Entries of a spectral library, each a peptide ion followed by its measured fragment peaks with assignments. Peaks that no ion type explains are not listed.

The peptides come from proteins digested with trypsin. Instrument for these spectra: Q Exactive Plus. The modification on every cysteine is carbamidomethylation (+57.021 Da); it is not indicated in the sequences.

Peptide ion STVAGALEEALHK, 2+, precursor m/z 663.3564
110.072 19 (H immonium)
129.102 17 (y1-H2O)
147.113 18 (y1)
161.092 10 (a2)
171.077 7 (b2-H2O)
189.087 28 (b2)
228.135 9 (int VAG)
270.144 69 (b3-H2O)
284.172 17 (y2)
288.155 32 (b3)
469.240 8 (b6-H2O)
487.244 7 (b6)
519.781 26 (y10²⁺)
569.315 17 (y11²⁺)
597.332 8 (y5)
726.376 20 (y6)
839.459 43 (y7)
910.500 18 (y8)
967.519 100 (y9)
1038.554 93 (y10)
Confidence: 0.99

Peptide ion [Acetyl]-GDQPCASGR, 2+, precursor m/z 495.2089
70.066 39 (P immonium)
84.045 12 (Q-NH3 immonium)
88.040 12 (D immonium)
100.040 8 (b1)
101.071 11 (Q immonium)
175.119 13 (y1)
215.066 26 (b2)
319.171 8 (y3)
324.149 37 (y6²⁺)
379.174 8 (y7-H2O²⁺)
390.209 13 (y4)
550.240 12 (y5)
647.292 100 (y6)
758.323 6 (y7-NH3)
Confidence: 0.99

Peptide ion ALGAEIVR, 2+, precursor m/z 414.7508
72.082 41 (V immonium)
84.045 3 (E-H2O immonium)
86.097 100 (L/I immonium)
102.055 3 (E immonium)
112.087 3 (R-NH3 immonium)
143.118 19 (int LG-CO)
157.134 26 (a2)
158.092 2 (y1-NH3)
171.113 14 (int LG)
175.119 14 (y1)
185.128 8 (b2)
274.188 3 (y2)
387.270 3 (y3)
644.372 34 (y6)
Confidence: 0.95

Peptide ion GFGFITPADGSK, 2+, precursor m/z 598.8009
84.081 6 (K-NH3 immonium)
86.097 90 (L/I immonium)
120.081 82 (F immonium)
129.102 14 (y1-H2O)
130.086 6 (y1-NH3)
147.113 13 (y1)
177.102 86 (a2)
187.144 28 (int IT-CO)
205.097 45 (b2)
215.139 10 (int IT)
262.118 48 (b3)
284.124 5 (int PAD)
291.165 15 (y3)
381.191 35 (a4)
406.194 8 (y4)
409.183 12 (b4)
574.282 100 (y6)
657.318 7 (y7-H2O)
675.330 93 (y7)
788.414 87 (y8)
935.476 11 (y9)
992.502 49 (y10)
Confidence: 0.99